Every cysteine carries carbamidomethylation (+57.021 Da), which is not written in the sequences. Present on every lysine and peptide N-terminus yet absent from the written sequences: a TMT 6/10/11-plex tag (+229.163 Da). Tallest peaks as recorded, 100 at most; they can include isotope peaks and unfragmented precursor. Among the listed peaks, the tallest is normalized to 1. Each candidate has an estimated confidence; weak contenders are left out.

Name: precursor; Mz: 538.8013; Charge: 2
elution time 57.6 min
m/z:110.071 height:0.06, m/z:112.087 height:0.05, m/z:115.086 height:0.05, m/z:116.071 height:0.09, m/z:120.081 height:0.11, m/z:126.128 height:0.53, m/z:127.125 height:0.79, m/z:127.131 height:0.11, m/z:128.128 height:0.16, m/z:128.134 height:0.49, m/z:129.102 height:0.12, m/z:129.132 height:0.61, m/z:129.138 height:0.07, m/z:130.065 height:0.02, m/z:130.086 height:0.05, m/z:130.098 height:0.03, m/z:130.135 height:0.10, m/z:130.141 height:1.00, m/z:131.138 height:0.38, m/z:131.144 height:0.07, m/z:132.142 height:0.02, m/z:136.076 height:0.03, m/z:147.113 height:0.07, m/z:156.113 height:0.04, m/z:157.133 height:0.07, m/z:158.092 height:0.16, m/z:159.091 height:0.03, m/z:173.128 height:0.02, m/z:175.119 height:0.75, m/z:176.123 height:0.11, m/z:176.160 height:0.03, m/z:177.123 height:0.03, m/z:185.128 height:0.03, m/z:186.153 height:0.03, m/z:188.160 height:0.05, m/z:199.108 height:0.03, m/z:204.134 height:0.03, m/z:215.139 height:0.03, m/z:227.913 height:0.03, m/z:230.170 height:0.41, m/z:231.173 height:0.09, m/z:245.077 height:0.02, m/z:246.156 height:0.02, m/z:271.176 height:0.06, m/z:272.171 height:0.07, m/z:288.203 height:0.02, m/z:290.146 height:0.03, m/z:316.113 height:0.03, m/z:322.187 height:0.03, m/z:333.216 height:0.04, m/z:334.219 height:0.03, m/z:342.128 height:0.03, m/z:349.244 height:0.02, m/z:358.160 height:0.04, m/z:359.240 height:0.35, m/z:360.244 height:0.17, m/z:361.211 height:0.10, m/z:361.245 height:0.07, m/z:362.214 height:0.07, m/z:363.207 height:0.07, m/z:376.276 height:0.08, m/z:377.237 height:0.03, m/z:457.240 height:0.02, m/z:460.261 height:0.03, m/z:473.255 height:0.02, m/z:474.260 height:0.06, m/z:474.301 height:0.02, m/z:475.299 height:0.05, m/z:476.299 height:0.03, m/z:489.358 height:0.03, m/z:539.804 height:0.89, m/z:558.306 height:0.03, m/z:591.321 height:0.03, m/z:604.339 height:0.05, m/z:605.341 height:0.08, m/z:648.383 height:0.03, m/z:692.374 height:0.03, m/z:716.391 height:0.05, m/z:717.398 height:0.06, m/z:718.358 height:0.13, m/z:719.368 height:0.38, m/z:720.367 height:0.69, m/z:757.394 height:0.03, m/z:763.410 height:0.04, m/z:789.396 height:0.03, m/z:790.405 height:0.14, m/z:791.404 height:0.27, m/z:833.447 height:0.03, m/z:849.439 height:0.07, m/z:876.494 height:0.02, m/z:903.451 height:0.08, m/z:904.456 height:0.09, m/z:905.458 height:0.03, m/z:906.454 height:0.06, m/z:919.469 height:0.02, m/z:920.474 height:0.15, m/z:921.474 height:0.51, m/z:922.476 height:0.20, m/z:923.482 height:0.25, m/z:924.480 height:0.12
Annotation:
130.141  tag reporter
127.125  tag reporter
175.119  y1
129.132  tag reporter
126.128  tag reporter
128.134  tag reporter
230.170  intact tag
131.138  tag reporter
359.240  y3
360.244  y3 M+1
158.092  y1-NH3
128.128  tag reporter
718.358  b4
127.131  tag reporter
176.123  y1 M+1
130.135  tag reporter
361.211  b1
231.173  intact tag M+1
129.138  tag reporter
361.245  y3 M+2
131.144  tag reporter
271.176  y2-NH3
474.260  y4
112.087  imm R-NH3
716.391  y6
333.216  a1
358.160  int. IED
316.113  int. EDA
789.396  b5
474.301  b2
132.142  tag reporter M+1
288.203  y2
457.240  y4-NH3
Ranked matches:
1) MIEDAIR (99%)
Modifications: only the fixed ones
Theoretical neutral mass: 1075.5899 Da
Precursor mass error: -1.7 ppm
Bond coverage: 6 of 6
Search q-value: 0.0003
Protein's organism: Homo sapiens
Neutral mass: 1075.588 Da

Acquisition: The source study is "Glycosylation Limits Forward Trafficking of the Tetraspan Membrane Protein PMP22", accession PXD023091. Derived from Homo sapiens. Sample details: strain: HEK293; material: cell lysate; treatment: anti-myc co-immunoprecipitation (PMP22 bait); extract: anti-myc immunoprecipitate; method: TMT 6-plex, MudPIT LC-MS/MS. enzyme=trypsin. The experiment used HCD for fragmentation.